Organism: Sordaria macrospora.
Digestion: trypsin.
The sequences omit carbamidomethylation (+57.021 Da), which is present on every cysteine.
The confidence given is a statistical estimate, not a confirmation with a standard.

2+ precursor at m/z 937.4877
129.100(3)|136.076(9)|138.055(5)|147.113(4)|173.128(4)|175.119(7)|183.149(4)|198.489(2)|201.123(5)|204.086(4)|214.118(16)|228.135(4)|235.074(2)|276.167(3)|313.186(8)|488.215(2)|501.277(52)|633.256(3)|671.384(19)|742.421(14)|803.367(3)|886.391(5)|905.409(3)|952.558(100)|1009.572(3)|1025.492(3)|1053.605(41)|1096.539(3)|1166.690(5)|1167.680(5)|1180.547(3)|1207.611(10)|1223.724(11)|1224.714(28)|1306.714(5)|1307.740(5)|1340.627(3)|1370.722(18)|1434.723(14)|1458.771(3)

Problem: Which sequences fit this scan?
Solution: SLDTSM[Oxidation]GLTPLAGLPGATR (near certain, 99%)

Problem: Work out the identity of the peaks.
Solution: 175.119 -> y1; 276.167 -> y2; 501.277 -> y5; 671.384 -> y7; 742.421 -> y8; 952.558 -> y10; 1053.605 -> y11; 1166.690 -> y12; 201.123 -> b2; 633.256 -> b6-H2O; 803.367 -> b8-H2O; 173.128 -> a2; 235.074 -> SM[Oxidation] internal
Probably co-isolated: VNVQPIQAIEEVNM[Oxidation]FK (2+), giving 147.113 -> y1; 214.118 -> b2; 313.186 -> b3; 1025.492 -> y8; 1096.539 -> y9; 1434.723 -> y12